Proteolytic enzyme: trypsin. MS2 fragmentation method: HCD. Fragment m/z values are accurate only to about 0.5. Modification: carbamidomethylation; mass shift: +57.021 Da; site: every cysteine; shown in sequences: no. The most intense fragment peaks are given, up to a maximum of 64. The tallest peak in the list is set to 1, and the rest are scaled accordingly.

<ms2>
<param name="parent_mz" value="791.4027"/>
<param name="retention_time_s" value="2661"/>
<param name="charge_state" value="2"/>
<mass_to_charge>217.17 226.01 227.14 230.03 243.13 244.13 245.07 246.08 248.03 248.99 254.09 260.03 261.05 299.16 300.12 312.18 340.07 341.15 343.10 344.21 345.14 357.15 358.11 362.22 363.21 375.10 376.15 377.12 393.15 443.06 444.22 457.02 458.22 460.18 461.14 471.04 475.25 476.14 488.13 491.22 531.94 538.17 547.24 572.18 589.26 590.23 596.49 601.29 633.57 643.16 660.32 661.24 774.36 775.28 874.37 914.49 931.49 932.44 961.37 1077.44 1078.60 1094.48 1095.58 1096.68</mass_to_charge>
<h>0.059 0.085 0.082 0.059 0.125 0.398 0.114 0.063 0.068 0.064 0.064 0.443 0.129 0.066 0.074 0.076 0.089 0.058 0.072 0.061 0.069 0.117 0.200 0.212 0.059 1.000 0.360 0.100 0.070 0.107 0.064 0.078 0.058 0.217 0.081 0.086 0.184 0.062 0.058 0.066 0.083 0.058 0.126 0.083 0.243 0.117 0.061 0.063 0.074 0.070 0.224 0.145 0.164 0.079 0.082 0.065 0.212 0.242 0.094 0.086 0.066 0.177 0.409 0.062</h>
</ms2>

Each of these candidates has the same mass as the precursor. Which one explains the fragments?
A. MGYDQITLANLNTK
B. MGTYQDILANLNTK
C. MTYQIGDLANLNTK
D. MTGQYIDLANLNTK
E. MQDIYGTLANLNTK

MQDIYGTLANLNTK, labeled E.

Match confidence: confident, 99%
Peak labels: 248.03 -> y2, 362.22 -> y3, 475.25 -> y4, 589.26 -> y5, 660.32 -> y6, 874.37 -> y8, 931.49 -> y9, 1094.48 -> y10, 260.03 -> b2, 375.10 -> b3, 488.13 -> b4, 230.03 -> y2-H2O, 345.14 -> y3-NH3, 572.18 -> y5-NH3, 914.49 -> y9-NH3, 243.13 -> b2-NH3, 357.15 -> b3-H2O, 358.11 -> b3-NH3, 471.04 -> b4-NH3, 460.18 -> a4, 363.21 -> y3 iso1, 376.15 -> b3 iso1, 476.14 -> y4 iso1, 590.23 -> y5 iso1